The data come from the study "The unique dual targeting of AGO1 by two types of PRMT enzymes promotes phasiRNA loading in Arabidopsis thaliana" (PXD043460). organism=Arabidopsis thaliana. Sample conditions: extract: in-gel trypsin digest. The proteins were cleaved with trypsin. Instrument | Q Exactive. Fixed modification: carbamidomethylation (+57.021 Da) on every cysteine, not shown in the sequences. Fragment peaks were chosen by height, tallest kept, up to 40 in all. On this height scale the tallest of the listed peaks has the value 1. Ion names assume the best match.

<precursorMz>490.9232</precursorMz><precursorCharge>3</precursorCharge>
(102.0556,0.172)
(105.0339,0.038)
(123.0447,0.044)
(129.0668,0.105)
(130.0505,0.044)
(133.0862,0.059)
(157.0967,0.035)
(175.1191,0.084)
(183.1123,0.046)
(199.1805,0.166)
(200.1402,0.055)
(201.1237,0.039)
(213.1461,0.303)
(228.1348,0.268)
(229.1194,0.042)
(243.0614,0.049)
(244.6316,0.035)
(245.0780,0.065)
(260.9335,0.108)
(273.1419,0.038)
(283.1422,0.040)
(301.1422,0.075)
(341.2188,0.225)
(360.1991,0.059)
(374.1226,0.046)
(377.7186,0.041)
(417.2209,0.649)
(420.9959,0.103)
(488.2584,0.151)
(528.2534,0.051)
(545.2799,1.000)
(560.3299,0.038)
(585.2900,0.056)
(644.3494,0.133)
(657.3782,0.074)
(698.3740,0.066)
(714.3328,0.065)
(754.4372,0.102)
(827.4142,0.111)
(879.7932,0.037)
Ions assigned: 102.0556 is Imm-E, 129.0668 is int(GA), 157.0967 is int(VG), 175.1191 is y1, 200.1402 is a2, 201.1237 is int(LD-28), 228.1348 is b2, 229.1194 is int(LD), 244.6316 is y5^2+, 245.0780 is int(DE), 273.1419 is y6^2+, 341.2188 is b3, 360.1991 is y3, 374.1226 is int(DEE), 417.2209 is y4, 488.2584 is y5, 528.2534 is y6-17, 545.2799 is y6, 644.3494 is y7, 698.3740 is b6, 827.4142 is b7
Peptide: INLLDEEVGAGGQR
How sure: 0.99
Elemental formula: C61H103N19O23 | Calculated monoisotopic mass: 1469.7474 Da | Share of listed intensity explained: 70% | Bond coverage: 9 of 13 | Measured neutral mass: 1469.748 Da | Order not shown by the fragments: I1-N2, L4-E6, G12-Q13